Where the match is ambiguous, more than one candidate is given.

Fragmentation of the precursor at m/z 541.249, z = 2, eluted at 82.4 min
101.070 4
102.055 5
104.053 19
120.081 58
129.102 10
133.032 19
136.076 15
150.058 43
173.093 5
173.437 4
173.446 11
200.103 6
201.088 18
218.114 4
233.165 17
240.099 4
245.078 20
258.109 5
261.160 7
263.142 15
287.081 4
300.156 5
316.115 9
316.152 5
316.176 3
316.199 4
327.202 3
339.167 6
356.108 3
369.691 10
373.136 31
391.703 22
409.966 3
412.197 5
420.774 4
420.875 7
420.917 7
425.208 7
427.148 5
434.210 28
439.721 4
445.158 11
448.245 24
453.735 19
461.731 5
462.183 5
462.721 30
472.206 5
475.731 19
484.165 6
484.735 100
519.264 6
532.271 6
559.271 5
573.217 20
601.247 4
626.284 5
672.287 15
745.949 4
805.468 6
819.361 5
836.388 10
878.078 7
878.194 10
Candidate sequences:
1. AEDEQVFLM (prob. 99%)
Modified residues: none
Theoretical neutral mass: 1080.4798 Da
Intensity explained: 34%
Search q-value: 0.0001
Organism: Homo sapiens
Labelled peaks: 150.058 y_1 +M, 263.142 y_2 +L, 201.088 b_2 +AE, 316.115 b_3 +D, 445.158 b_4 +E, 573.217 b_5 +Q, 672.287 b_6 +V, 819.361 b_7 +F, 427.148 b_4-H2O, 173.093 a_2, 373.136 DEQ internal, 472.206 DEQV internal, 101.070 Q immonium, 102.055 E immonium, 104.053 M immonium, 120.081 F immonium

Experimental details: The specimen is from Homo sapiens. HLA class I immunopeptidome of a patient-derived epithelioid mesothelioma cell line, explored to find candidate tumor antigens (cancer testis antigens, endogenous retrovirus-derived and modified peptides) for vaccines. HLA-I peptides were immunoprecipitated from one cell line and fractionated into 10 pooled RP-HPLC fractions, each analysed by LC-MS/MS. No protease step here; the peptides were measured undigested. What were the spectra measured on? Orbitrap Fusion.